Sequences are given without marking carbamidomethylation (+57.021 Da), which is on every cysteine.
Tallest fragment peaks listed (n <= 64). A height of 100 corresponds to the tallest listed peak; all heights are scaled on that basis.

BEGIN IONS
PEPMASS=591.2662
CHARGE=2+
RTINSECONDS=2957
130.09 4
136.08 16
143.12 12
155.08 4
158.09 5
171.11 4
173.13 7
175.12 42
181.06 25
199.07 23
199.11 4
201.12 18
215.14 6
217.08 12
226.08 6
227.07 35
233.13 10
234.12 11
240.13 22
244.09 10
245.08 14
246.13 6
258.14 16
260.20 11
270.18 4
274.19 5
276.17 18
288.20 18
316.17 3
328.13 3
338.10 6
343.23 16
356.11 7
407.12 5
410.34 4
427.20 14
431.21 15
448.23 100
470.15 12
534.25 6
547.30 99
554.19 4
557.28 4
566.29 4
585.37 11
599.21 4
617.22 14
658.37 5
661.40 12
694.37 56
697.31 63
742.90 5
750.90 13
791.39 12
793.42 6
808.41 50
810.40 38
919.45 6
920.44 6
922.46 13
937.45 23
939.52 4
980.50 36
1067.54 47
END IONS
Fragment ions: 158.09 = y1-NH3 | 175.12 = y1 | 217.08 = a2 | 226.08 = int(EN-H2O) | 227.07 = b2-H2O | 244.09 = int(EN) | 245.08 = b2 | 288.20 = y2 | 356.11 = b3-H2O | 431.21 = y3-NH3 | 448.23 = y3 | 470.15 = b4-H2O | 547.30 = y4 | 617.22 = b5-H2O | 694.37 = y5 | 791.39 = y6-NH3 | 808.41 = y6 | 919.45 = y7-H2O | 920.44 = y7-NH3 | 937.45 = y7
Match: EDENFVCIR
How sure: near certain, 99%
Other candidates: none close
Elemental formula: C49H76N14O18S
Precursor error: -0.4 ppm
Bonds covered: 7 of 8
Order taken from the database: E1-D2
Further peaks fit a co-eluting peptide: ISGLIYEETR, charge 2, m/z 590.81; its peaks: 201.12 = b2 | 258.14 = b3 | 276.17 = y2 | 534.25 = y4 | 697.31 = y5 | 810.40 = y6 | 980.50 = y8 | 1067.54 = y9

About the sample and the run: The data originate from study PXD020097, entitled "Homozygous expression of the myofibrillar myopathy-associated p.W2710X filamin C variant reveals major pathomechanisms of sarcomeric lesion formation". Species of origin: Mus musculus. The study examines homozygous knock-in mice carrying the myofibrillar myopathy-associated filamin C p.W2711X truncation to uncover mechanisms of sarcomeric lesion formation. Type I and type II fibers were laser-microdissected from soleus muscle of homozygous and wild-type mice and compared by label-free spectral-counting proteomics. The digestion used trypsin. The peptides were measured on Q Exactive.